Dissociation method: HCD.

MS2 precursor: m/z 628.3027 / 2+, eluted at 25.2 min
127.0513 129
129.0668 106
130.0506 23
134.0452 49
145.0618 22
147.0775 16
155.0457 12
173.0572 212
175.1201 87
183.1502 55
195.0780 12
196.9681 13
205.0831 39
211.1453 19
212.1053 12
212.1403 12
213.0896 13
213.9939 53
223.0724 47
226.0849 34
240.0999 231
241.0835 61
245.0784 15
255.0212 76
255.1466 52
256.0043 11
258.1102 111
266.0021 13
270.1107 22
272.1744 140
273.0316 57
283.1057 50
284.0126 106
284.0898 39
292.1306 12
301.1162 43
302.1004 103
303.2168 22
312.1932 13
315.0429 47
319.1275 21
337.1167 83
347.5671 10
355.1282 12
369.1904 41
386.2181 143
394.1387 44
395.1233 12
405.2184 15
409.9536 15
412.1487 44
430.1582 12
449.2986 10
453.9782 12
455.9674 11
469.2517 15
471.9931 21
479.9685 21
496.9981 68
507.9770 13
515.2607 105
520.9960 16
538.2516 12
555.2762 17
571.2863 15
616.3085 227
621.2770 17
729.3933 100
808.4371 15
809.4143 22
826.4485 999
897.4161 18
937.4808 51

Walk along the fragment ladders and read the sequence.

The precursor's neutral mass is 1254.591 Da, given m/z 628.3027 and charge 2+.

Series: y; read from: C-terminus; start: water plus a proton (19.018):
y1 175.1201: +156.1023 = R
y2 272.1744: +97.0543 = P
y3 386.2181: +114.0437 = N
y4 515.2607: +129.0426 = E
y5 616.3085: +101.0478 = T
y6 729.3933: +113.0848 = L/I
y7 826.4485: +97.0552 = P
Step from the final y ion to the whole peptide (MH+): 429.15 = an unassigned stretch

b series, reading in from the N-terminus, initial value a proton (1.007):
b2 173.0572: +172.0499 = a gap, perhaps D + G
b3 302.1004: +129.0432 = E
b4 430.1582: +128.0578 = Q

Reading, N- to C-terminus: [172.0499]EQPLTENPR (unresolved stretches are given as masses). I and L are not distinguished.

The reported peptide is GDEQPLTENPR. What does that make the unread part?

Gap 172.0499 -> GD (172.048)
Calculated mass 1254.584 Da; observed 1254.591 Da.

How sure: near certain
Annotated peaks: {"145.0618": "a2", "155.0457": "b2-H2O", "173.0572": "b2", "175.1201": "y1", "183.1502": "int. PL-CO", "211.1453": "int. PL", "212.1053": "int. NP", "240.0999": "int. EQ-H2O", "245.0784": "int. DE", "255.1466": "y2-NH3", "258.1102": "int. EQ", "272.1744": "y2", "284.0898": "b3-H2O", "302.1004": "b3", "312.1932": "int. PLT", "369.1904": "y3-NH3", "386.2181": "y3", "405.2184": "y7-NH3++", "412.1487": "b4-H2O", "430.1582": "b4", "515.2607": "y4", "616.3085": "y5", "729.3933": "y6", "808.4371": "y7-H2O", "809.4143": "y7-NH3", "826.4485": "y7", "937.4808": "y8-NH3"}